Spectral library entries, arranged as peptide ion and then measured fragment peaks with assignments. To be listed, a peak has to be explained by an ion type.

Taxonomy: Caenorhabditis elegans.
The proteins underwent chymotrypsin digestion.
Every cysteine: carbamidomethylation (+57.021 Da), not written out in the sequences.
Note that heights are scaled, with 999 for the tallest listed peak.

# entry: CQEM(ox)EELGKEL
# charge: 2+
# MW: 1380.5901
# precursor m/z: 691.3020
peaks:
132.102	170 (y1)
133.043	729 (a1)
243.134	999 (y2-H2O)
271.086	169 (b2-H2O)
272.070	374 (b2-NH3)
289.097	964 (b2)
297.156	173 (internal-GKE-H2O)
299.208	338 (internal-LGK)
300.156	300 (internal-ELG)
315.167	402 (internal-GKE)
388.118	382 (internal-EM(ox)E-H2O)
389.239	355 (y3)
401.113	259 (b3-NH3)
406.129	351 (internal-EM(ox)E)
418.140	567 (b3)
428.251	417 (y4-H2O)
446.262	701 (y4)
559.346	236 (y5)
759.265	200 (b6-CH4SO)
805.254	172 (b6-H2O)
817.432	171 (y7)
823.262	205 (b6)
1029.512	176 (y9-CH4SO)
1093.510	201 (y9)
Probability: 0.99

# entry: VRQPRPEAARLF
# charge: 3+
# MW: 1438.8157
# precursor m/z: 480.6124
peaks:
166.087	796 (y1)
239.151	363 (b2-NH3)
256.177	232 (b2)
279.170	113 (y2)
310.686	133 (b5-NH3(2+))
384.236	333 (b3)
506.309	129 (y4)
577.346	390 (y5)
620.364	210 (b5-NH3)
637.390	362 (b5)
706.389	226 (y6)
803.442	999 (y7)
934.523	207 (b8)
977.566	198 (a9)
1005.559	228 (b9)
1056.597	570 (y9)
1144.636	714 (b10-NH3)
1161.663	475 (b10)
1166.644	188 (y10-H2O)
1184.656	518 (y10)
1323.730	678 (y11-NH3)
Probability: 0.99